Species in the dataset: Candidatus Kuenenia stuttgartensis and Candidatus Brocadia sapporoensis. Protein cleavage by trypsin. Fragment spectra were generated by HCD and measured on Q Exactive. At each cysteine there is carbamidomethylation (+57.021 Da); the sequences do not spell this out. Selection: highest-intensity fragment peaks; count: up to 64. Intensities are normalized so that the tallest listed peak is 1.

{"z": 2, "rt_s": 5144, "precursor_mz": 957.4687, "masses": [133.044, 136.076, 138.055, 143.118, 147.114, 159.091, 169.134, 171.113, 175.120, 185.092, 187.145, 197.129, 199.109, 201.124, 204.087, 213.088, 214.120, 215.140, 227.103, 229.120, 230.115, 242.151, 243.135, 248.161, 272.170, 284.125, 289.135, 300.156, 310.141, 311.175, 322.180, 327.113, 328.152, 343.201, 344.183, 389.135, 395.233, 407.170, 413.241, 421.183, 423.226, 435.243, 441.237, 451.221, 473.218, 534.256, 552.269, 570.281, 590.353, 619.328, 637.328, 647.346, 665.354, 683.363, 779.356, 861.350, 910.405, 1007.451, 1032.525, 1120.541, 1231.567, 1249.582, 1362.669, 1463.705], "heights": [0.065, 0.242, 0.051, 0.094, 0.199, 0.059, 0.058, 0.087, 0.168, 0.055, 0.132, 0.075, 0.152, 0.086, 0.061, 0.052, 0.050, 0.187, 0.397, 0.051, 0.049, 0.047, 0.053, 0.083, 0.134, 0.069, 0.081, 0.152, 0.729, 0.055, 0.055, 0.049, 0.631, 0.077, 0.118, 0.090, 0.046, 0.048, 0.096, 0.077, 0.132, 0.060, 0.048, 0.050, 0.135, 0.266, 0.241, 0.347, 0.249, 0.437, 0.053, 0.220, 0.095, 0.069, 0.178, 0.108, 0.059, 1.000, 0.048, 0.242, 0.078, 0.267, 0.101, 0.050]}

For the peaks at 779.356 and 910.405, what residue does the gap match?
A residue mass of 131.040, that of methionine (M), matches the observed gap of 131.049.

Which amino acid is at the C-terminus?
It is lysine (K).

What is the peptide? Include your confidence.
[-17.0265]-QIPETIELPMCPSCKK (prob. 99%)

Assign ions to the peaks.
C(cam) immonium at 133.044 | y1 at 147.114 | a2 at 197.129 | int. PET-H2O at 310.141 | b3 at 322.180 | int. PET at 328.152 | int. ETI at 344.183 | int. PMC at 389.135 | a4 at 423.226 | y3 at 435.243 | int. IPET at 441.237 | b4 at 451.221 | int. PSCK at 473.218 | b5-H2O at 534.256 | b5 at 552.269 | int. PETIE at 570.281 | y5 at 619.328 | b6-H2O at 647.346 | b6 at 665.354 | int. PETIEL at 683.363 | y6 at 779.356 | y7 at 910.405 | y8 at 1007.451 | y9 at 1120.541 | y10-H2O at 1231.567 | y10 at 1249.582 | y11 at 1362.669 | y12 at 1463.705

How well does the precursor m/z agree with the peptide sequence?
Theoretical m/z = 957.4621, thus error = +6.9 ppm.

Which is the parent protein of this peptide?
Uncharacterized protein (KsCSTR_31520, Q1Q4X7, Kuenenia stuttgartiensis), residues 46 to 61; the same sequence is also encoded elsewhere (other genes: 1).

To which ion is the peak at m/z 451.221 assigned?
What appears at m/z 451.221 is b4, namely the first 4 residues (QIPE), charge 1+.